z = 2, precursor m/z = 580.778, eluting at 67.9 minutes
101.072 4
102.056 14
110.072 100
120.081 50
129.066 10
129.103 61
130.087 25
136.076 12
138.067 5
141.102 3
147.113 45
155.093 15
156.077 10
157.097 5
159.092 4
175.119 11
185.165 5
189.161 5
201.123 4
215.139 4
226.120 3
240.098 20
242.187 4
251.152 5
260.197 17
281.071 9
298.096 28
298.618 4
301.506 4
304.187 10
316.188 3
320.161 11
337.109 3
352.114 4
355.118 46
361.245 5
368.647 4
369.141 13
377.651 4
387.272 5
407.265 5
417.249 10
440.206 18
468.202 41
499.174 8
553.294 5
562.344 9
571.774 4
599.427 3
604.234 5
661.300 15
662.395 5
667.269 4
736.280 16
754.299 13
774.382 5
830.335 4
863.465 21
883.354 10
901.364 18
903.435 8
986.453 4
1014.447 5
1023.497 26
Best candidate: HC[Carbamidomethyl]SNPASFLK
Estimated probability: 0.99
Modified residues: carbamidomethylation on C2 | Chemical formula: C50H77N15O15S | Calculated monoisotopic mass: 1159.5444 Da | Explained intensity: 58% | Bond coverage: 8 of 9 | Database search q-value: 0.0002 | Protein: UTP20 small subunit processome component (UTP20, A0A8V0YC22) | Precursor neutral mass: 1159.541 Da | Order taken from the database: S3-N4
Interpreted peaks: 110.072 -> H immonium | 120.081 -> F immonium | 129.103 -> y1-H2O | 130.087 -> y1-NH3 | 147.113 -> y1 | 242.187 -> y2-H2O | 260.197 -> y2 | 298.096 -> b2 | 298.618 -> b5++ | 368.647 -> b7-H2O++ | 369.141 -> b7-NH3++ | 377.651 -> b7++ | 407.265 -> y3 | 499.174 -> b4 | 571.774 -> parent-H2O++ | 662.395 -> y6 | 667.269 -> b6 | 736.280 -> b7-H2O | 754.299 -> b7 | 863.465 -> y8 | 883.354 -> b8-H2O | 901.364 -> b8 | 986.453 -> a9 | 1014.447 -> b9 | 1023.497 -> y9

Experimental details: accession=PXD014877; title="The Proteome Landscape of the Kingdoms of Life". Sample details: organism: Gallus gallus; fraction: high-pH fraction 7. Protein cleavage by trypsin. Mass spectrometer Q Exactive, fragmentation HCD.